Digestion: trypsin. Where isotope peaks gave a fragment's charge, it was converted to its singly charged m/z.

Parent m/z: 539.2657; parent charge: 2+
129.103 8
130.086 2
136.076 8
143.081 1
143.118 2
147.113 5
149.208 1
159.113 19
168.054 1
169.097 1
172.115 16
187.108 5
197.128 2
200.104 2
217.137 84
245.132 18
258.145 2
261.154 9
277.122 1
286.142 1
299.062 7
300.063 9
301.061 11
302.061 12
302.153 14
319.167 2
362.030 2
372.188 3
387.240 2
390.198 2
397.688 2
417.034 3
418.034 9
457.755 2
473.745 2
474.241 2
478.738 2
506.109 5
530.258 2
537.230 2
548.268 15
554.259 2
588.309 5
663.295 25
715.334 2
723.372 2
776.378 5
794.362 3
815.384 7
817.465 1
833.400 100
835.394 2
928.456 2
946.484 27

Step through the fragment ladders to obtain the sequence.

Precursor: m/z 539.2657; charge: 2+; neutral mass: 1076.517 Da.

y series, C-terminal residue first, counted from water plus a proton (19.018):
y1 147.113: +128.095 = K
y2 261.154: +114.041 = N
y3 390.198: +129.044 = E
y5 548.268: +158.070 = a gap (could be A + S, or G + T, in either order)
y6 663.295: +115.027 = D
y7 776.378: +113.083 = L/I
y8 833.400: +57.022 = G
y9 946.484: +113.084 = L/I
From the final y ion to the whole peptide (MH+): 131.04 = M

From a start of one proton (1.007), the b ions read from the N-terminal end:
b2 245.132: +244.125 = a gap (could be F + P, or L/I + M, in either order)
b3 302.153: +57.021 = G
b5 530.258: +228.105 = a gap (could be D + L/I, or E + V, or M + P, or N + N, in either order)

Together the steps give MLGLD[158.070]ENK, with each open stretch written as its mass. Each L may be isoleucine.

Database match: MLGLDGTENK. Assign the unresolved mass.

- GT: calculated 158.069, observed 158.070
Calculated mass 1076.517 Da; observed 1076.517 Da.

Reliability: 0.99
Marked peaks: {"y8": 833.400, "a2": 217.137, "y9": 946.484, "y6": 663.295, "b2": 245.132, "y5": 548.268, "b3": 302.153, "y2": 261.154, "y1-18": 129.103, "y8-18": 815.384, "y1": 147.113, "y7": 776.378, "y3-18": 372.188, "y9^2": 473.745, "b5": 530.258, "y3": 390.198, "y1-17": 130.086, "int GLD": 286.142}